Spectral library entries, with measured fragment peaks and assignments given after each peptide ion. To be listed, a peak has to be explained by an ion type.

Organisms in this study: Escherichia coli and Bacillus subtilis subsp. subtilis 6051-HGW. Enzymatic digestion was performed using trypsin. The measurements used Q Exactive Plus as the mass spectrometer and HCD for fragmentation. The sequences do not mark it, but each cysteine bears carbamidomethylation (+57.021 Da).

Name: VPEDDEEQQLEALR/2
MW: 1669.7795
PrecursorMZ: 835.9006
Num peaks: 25
169.133 326 a2
175.119 244 y1
197.128 261 b2
199.108 80 internal PE-CO
227.103 247 internal PE
242.149 70 internal QL
288.206 73 y2
326.170 120 b3
342.128 118 internal PED
359.239 269 y3
441.198 61 b4
457.155 92 internal PEDD
488.285 225 y4
601.364 105 y5
729.424 70 y6
777.361 71 y13-H2O++
777.859 95 y13-NH3++
786.362 999 y13++
827.388 64 parent-NH3++
857.487 104 y7
986.533 305 y8
1115.570 102 y9
1230.590 223 y10
1345.620 330 y11
1474.656 283 y12
How sure: 99%

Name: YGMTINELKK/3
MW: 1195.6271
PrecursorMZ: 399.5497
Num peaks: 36
84.045 125 Imm-E-H2O
84.081 112 Imm-K-NH3
86.097 420 Imm-L/I
87.056 11 Imm-N
102.055 58 Imm-E
104.053 121 Imm-M
129.102 237 y1-H2O
130.086 72 y1-NH3
136.076 999 Imm-Y
147.112 102 y1
161.075 108 internal GM-CO
187.144 152 internal TI-CO
189.069 49 internal GM
193.097 63 a2
197.128 102 internal TI-H2O
215.138 84 internal TI
221.092 73 b2
233.094 26 internal MT
242.186 23 internal LK
243.134 20 internal EL
244.092 23 internal NE
272.106 56 internal GMT-H2O
275.208 68 y2
290.117 43 internal GMT
357.176 22 internal INE
388.291 27 y3
414.253 27 y7-H2O++
423.257 50 y7++
435.169 21 b4-H2O
488.779 15 y8++
508.282 24 y9-H2O++
517.283 48 y9++
614.345 22 y5-NH3
631.376 156 y5
744.455 68 y6
845.508 135 y7
How sure: 99%

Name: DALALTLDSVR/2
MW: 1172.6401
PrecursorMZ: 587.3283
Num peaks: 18
86.097 999 Imm-L/I
157.134 152 internal AL-CO
159.076 358 a2
175.119 206 y1
185.129 223 internal AL
187.071 554 b2
197.128 51 internal LT-H2O
215.138 45 internal LT
272.159 69 a3
300.155 744 b3
361.218 165 y3
371.192 393 b4
428.750 49 y8-H2O++
476.246 185 y4
589.329 321 y5
690.378 933 y6
803.464 774 y7
874.498 589 y8
How sure: 99%

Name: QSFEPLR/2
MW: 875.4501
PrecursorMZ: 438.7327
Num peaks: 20
70.066 224 Imm-P
84.045 217 Imm-E-H2O
86.097 730 Imm-L/I
101.072 203 a1
102.055 258 Imm-E
112.088 33 Imm-R-NH3
120.081 759 Imm-F
158.092 44 y1-NH3
175.119 506 y1
198.087 288 b2-H2O
216.098 40 b2
288.204 69 y2
322.182 42 y5-H2O++
346.144 33 b3-NH3
368.226 57 y3-NH3
385.255 999 y3
429.727 643 parent-H2O++
496.284 74 y4-H2O
514.297 143 y4
661.363 124 y5
How sure: 98%

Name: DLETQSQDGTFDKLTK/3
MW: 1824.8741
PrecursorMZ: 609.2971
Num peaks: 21
129.102 126 y1-H2O
130.086 64 y1-NH3
147.112 119 y1
201.123 999 a2
229.118 243 b2
248.159 70 y2
306.146 195 internal GTF
358.163 35 b3
361.246 29 y3
489.336 30 y4
568.291 25 y10-NH3++
604.355 118 y5
620.315 96 y11++
675.837 87 y12-NH3++
734.870 94 y13++
751.434 38 y6
790.384 38 y14-H2O++
799.390 75 y14++
909.499 135 y8
1024.530 92 y9
1239.631 135 y11
How sure: 99%